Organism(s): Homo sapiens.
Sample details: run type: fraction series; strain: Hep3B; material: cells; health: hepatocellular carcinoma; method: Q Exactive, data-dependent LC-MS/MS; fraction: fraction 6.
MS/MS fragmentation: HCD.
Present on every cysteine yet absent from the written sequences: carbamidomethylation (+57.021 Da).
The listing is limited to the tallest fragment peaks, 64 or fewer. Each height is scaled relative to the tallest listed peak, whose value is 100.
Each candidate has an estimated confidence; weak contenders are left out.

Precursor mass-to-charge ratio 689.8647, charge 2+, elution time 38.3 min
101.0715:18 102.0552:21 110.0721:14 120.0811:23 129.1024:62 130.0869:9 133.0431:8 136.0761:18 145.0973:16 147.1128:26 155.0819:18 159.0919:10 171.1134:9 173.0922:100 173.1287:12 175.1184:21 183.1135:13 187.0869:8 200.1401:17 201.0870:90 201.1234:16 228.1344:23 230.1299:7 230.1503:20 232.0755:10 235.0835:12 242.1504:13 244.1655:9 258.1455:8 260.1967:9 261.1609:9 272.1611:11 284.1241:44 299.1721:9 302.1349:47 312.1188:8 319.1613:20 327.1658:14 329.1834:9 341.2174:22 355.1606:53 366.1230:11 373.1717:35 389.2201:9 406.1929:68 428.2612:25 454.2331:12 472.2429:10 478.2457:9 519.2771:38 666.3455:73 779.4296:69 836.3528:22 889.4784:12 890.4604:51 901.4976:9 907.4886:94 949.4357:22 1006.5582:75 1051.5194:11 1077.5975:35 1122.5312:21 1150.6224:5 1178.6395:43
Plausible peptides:
#1 AETAVQLFISGDK: 99%
Modified residues: none
Calculated mass: 1377.7140 Da
Mass error: +0.6 ppm
Intensity explained: 79%
Protein match: Eukaryotic peptide chain release factor subunit 1 (ETF1, P62495)
Species: Homo sapiens
Measured neutral mass: 1377.715 Da
Residues the ladder does not order: A1-E2, G11-D12
Assigned peaks: imm Q 101.07; imm E 102.06; imm F 120.08; y1-H2O 129.10; y1-NH3 130.09; y1 147.11; int AV 171.11; a2 173.09; int IS-CO 173.13; int IS-H2O 183.11; int VQ-CO 200.14; b2 201.09; int IS 201.12; int VQ 228.13; int QL 242.15; int ISG 258.15; int LF 261.16; int TAV 272.16; b3-H2O 284.12; int AVQ 299.17; b3 302.13; y3 319.16; int VQL 341.22; b4-H2O 355.16; b4 373.17; int QLF 389.22; y4 406.19; b5-H2O 454.23; b5 472.24; y5 519.28; y6 666.35; y7 779.43; y8-H2O 889.48; y8-NH3 890.46; y8 907.49; y9 1006.56; y10 1077.60; y11 1178.64